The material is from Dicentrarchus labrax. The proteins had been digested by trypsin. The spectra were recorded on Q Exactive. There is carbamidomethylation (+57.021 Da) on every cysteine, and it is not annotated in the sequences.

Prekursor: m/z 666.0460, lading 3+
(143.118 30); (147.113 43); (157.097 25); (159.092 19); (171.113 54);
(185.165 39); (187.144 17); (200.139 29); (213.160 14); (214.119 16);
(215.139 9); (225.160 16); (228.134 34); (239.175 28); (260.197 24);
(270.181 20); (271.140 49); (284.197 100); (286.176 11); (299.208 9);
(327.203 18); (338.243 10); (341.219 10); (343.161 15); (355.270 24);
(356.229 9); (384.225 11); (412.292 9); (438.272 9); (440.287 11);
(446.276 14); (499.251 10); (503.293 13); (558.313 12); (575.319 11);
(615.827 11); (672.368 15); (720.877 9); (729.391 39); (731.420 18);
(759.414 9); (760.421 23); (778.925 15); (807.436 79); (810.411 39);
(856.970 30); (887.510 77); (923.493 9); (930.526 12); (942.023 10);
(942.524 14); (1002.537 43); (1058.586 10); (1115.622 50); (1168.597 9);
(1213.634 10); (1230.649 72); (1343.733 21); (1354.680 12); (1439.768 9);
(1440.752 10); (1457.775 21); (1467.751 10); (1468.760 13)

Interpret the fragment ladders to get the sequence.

In neutral form, the 3+ precursor at m/z 666.0460 has a mass of 1995.116 Da.

Beginning at water plus a proton (19.018), read the y ions from the C-terminus:
y1 147.113: +128.095 = K
y2 260.197: +113.084 = L/I
y3 446.276: +186.079 = W
y4 575.319: +129.043 = E
y5 731.420: +156.101 = R
y ion 887.510: +156.090 = a gap (could be R, or G + V, in either order)
y ion 1002.537: +115.027 = perhaps D
y ion 1115.622: +113.085 = L/I
y ion 1230.649: +115.027 = D
y ion 1343.733: +113.084 = L/I
y ion 1457.775: +114.042 = N
Remaining mass between the last y ion and MH+: 538.35 = an open gap

Starting from a proton (1.007), the b series reads from the N-terminus:
b2 171.113: +170.106 = a gap (could be A + V, or G + L/I, in either order)
b3 284.197: +113.084 = L/I
b ion 440.287: +156.090 = a gap (could be R, or G + V, in either order)

b 440.287 plus y 1457.775 differs from the neutral mass plus two protons by 99.07 = V

Reading, N- to C-terminus: [170.106 Da]L[156.090 Da]VNLDL[115.027 Da][156.090 Da]REWLK (unresolved stretches are given as masses). Leu and Ile weigh the same, so both are written L.

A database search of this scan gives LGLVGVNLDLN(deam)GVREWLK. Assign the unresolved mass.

LG weighs 170.106, for the gap of 170.106.
VG weighs 156.090, for the gap of 156.090.
N(deam) weighs 115.027, for the gap of 115.027.
GV weighs 156.090, for the gap of 156.090.
Whole peptide: calculated 1995.115 Da, measured 1995.116.

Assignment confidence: near certain
Fragment assignments:
  143.118 a2
  147.113 y1
  157.097 internal VG
  159.092 W immonium
  171.113 b2
  185.165 internal LV-CO
  200.139 internal NL-CO
  213.160 internal LV
  214.119 internal VN
  228.134 internal NL
  260.197 y2
  270.181 internal GLV
  271.140 internal GVN
  284.197 b3
  327.203 internal VNL
  343.161 internal NLD
  384.225 internal GVNL
  412.292 a5
  440.287 b5
  446.276 y3
  558.313 y9(2+)
  575.319 y4
  615.827 y10(2+)
  672.368 y11(2+)
  720.877 y12-NH3(2+)
  729.391 y12(2+)
  731.420 y5
  778.925 y13(2+)
  807.436 y14(2+)
  856.970 y15(2+)
  887.510 y7
  942.023 y17(2+)
  942.524 y17(2+) iso1
  1002.537 y8
  1115.622 y9
  1230.649 y10
  1343.733 y11
  1439.768 y12-H2O
  1440.752 y12-NH3
  1457.775 y12